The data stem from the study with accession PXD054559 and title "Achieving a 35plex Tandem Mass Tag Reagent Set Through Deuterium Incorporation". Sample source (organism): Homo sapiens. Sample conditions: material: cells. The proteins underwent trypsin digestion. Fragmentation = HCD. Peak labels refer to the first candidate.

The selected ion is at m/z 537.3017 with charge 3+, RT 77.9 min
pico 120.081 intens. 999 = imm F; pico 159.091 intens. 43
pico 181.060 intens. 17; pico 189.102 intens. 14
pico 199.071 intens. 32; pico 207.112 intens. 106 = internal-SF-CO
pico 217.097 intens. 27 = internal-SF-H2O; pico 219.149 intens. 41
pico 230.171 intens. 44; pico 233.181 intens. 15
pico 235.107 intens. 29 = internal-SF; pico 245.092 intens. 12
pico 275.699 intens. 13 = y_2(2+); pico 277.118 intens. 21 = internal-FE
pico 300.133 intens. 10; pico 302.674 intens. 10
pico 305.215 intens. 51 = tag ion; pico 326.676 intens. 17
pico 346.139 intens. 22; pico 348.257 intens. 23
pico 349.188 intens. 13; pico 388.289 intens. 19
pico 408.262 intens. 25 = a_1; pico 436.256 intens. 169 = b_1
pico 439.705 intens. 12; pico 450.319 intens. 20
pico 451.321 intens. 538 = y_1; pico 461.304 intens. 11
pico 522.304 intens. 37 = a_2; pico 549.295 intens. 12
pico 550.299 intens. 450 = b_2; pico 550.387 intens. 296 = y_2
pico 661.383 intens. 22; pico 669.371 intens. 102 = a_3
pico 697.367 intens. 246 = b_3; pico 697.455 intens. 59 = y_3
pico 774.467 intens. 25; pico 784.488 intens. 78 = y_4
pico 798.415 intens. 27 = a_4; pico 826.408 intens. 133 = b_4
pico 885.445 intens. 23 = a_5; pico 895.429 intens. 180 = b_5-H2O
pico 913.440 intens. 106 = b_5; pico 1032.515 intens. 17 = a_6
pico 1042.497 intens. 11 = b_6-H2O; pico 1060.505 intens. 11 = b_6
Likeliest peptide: [TMTpro]-MNFESFVK[TMTpro]
Confidence in the match: 99%
Calculated mass: 1608.8831 Da
Precursor error: +0.1 ppm
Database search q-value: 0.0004
Source protein: DNA mismatch repair protein Msh2 (MSH2, P43246)
Stretches of unproven order: none